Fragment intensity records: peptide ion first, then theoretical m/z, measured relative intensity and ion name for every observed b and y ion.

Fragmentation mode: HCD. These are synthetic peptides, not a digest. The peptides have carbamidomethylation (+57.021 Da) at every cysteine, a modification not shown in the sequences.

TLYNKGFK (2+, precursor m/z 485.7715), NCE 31
147.113 11 y(1)
215.139 30 b(2)
294.181 2 y(2)
351.203 11 y(3)
378.706 17 y(6)++
435.248 17 y(7)++
479.298 7 y(4)
492.245 1 b(4)
593.341 18 y(5)
620.340 2 b(5)
677.362 1 b(6)
756.404 100 y(6)
824.430 2 b(7)
869.488 5 y(7)

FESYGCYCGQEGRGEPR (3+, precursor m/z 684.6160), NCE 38
175.119 23 y(1)
272.172 100 y(2)
277.118 35 b(2)
336.183 4 y(6)++
364.150 10 b(3)
400.704 2 y(7)++
401.214 2 y(3)
458.236 9 y(4)
493.244 7 y(9)++
573.259 11 y(10)++
614.337 2 y(5)
654.791 12 y(11)++
671.358 4 y(6)
734.806 10 y(12)++
763.317 38 y(13)++
844.849 12 y(14)++
888.365 38 y(15)++
952.886 6 y(16)++

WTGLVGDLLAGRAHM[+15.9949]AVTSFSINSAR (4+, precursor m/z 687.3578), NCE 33
175.119 50 y(1)
288.134 24 b(2)
333.188 9 y(3)
345.156 15 b(3)
447.231 39 y(4)
458.240 7 b(4)
541.285 10 y(10)++
555.283 15 y(15)+++
560.315 26 y(5)
647.347 73 y(6)
673.358 10 y(19)+++
724.394 5 b(14)++
767.400 5 b(22)+++
794.416 39 y(7)
801.425 10 y(23)+++
805.414 7 b(23)+++
820.432 9 y(24)+++
832.420 4 y(15)++
833.430 9 b(16)++
842.441 6 b(8)
860.931 18 y(16)++
881.448 52 y(8)
896.450 44 y(17)++
933.488 7 b(18)++
952.992 22 y(18)++
955.525 5 b(9)
982.495 100 y(9)
1009.534 15 y(19)++
1050.538 6 b(20)++
1067.047 7 y(20)++
1081.564 17 y(10)
1083.583 5 b(11)
1095.558 30 y(21)++
1145.092 9 y(22)++
1152.601 13 y(11)

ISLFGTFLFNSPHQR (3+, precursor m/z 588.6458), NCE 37
175.119 19 y(1)
201.123 40 b(2)
269.148 3 y(4)++
303.178 17 y(2)
314.207 4 b(3)
440.236 8 y(3)
443.220 8 y(7)++
499.762 5 y(8)++
537.289 58 y(4)
573.296 4 y(9)++
624.321 38 y(5)
738.364 69 y(6)
885.433 100 y(7)
998.517 44 y(8)
1026.566 2 b(9)
1145.585 24 y(9)
1246.633 6 y(10)
1303.654 14 y(11)
1450.723 3 y(12)

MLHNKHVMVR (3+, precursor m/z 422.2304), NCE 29
175.119 51 y(1)
321.181 54 y(5)++
405.228 49 y(3)
442.250 18 y(7)++
504.296 46 y(4)
510.780 100 y(8)++
641.355 19 y(5)
769.450 23 y(6)
883.493 20 y(7)

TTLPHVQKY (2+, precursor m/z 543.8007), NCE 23
182.081 100 y(1)
203.103 18 b(2)
310.176 12 y(2)
316.187 3 b(3)
337.685 2 y(5)++
386.211 13 y(6)++
438.235 5 y(3)
442.753 20 y(7)++
453.264 10 b(8)++
493.277 5 y(8)++
537.303 3 y(4)
550.298 4 b(5)
649.367 6 b(6)
674.362 5 y(5)
771.415 73 y(6)
884.499 15 y(7)